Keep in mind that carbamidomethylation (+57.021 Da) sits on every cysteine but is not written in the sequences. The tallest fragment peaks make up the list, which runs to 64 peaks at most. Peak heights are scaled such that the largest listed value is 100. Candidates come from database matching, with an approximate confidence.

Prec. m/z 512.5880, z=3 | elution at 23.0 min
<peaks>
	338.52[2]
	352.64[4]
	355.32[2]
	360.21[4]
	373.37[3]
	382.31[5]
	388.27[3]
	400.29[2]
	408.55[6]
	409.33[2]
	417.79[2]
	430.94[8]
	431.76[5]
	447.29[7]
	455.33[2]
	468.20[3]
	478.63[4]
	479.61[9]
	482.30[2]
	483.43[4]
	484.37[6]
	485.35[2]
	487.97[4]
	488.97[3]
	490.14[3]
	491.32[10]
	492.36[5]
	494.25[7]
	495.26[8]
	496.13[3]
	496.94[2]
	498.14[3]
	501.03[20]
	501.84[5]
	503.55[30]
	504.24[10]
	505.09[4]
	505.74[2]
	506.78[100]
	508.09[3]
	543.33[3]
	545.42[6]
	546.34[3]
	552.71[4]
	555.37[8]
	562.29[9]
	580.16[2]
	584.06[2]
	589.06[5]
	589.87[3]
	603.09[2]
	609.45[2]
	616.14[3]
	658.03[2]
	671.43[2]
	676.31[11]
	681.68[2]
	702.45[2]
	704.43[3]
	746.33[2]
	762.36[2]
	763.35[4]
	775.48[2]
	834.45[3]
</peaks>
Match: KLEALM(+15.99)ASNDSANR, 0.99
PTMs: oxidation on M6; Elemental formula: C61H106N20O24S; Monoisotopic mass: 1534.7410 Da; Precursor error: +0.8 ppm; Share of listed intensity explained: 41%; Backbone bonds with an ion: 7 of 13; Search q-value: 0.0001; Protein's organism: Mus musculus; Precursor neutral mass: 1534.742 Da; Residues whose order the peaks leave open: K1-L5, A12-R14
Peak labels: 506.78 is parent-18^3, 676.31 is y6, 491.32 is y9^2, 562.29 is y5, 430.94 is b8^2, 555.37 is b5, 447.29 is y4, 360.21 is y3, 763.35 is y7, 834.45 is y8, 702.45 is b6

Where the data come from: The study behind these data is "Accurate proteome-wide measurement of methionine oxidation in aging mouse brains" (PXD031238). The sample was prepared from Mus musculus. Sample details: strain: C57BL/6; material: brain cortex. Digestion enzyme: trypsin. The fragmentation method was CID, and the measurements were made on Orbitrap Fusion Lumos. MS2 resolution: low (0.5 m/z tolerance).